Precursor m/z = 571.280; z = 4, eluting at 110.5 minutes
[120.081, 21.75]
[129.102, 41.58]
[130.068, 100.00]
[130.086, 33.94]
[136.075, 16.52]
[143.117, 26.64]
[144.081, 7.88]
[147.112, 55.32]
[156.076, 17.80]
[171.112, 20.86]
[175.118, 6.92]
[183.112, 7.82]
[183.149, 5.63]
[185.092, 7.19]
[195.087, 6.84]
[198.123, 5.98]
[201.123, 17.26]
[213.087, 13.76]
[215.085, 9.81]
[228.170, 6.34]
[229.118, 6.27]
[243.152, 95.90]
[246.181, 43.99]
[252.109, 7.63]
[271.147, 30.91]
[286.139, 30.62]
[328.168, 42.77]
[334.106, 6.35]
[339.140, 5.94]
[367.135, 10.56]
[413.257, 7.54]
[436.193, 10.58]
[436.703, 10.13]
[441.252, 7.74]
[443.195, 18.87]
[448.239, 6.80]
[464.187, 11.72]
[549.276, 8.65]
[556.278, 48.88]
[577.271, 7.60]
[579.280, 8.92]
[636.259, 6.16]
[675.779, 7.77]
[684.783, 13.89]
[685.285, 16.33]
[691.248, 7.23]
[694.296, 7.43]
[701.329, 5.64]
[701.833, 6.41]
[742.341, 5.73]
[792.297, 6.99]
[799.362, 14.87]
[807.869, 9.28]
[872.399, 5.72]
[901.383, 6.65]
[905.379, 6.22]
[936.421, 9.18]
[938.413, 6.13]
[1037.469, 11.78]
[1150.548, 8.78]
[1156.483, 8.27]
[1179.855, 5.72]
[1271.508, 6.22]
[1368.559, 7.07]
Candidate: (+26)-IMGLDLPDGGHLTHGYMSDVK (0.90)
PTMs: an acetaldehyde adduct on the N-terminus
Share of listed intensity explained: 65%
Bond coverage: 14 of 20
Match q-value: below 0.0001
Organism: Homo sapiens
Measured neutral mass: 2281.091 Da
What each peak is:
ion	m/z
y1	147.112
y2	246.181
y4	448.239
y5	579.280
y6	742.341
y7	799.362
y8	936.421
y9	1037.469
y10	1150.548
y13²⁺	701.329
b2	271.147
b3	328.168
b4	441.252
b5	556.278
y1-H2O	129.102
y1-NH3	130.086
y2-H2O	228.170
a2	243.152
a4	413.257
int(GL-CO)	143.117
int(GL)	171.112
int(PD-CO)	185.092
int(GH)	195.087
int(LD-CO)	201.123
int(PD)	213.087
int(LD)	229.118
int(GGH)	252.109
int(GLD)	286.139
int(MSD)	334.106
int(DGGH)	367.135
int(PDGGH)	464.187
int(PDGGHL)	577.271
Y immonium	136.075
y13²⁺ M+1	701.833

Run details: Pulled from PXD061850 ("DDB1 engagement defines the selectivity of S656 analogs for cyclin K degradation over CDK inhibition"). Sample source (organism): Homo sapiens. The sample: strain: OCI-AML5; material: cells. The proteins had been digested by trypsin. Instrument: Q Exactive HF; fragmentation: HCD.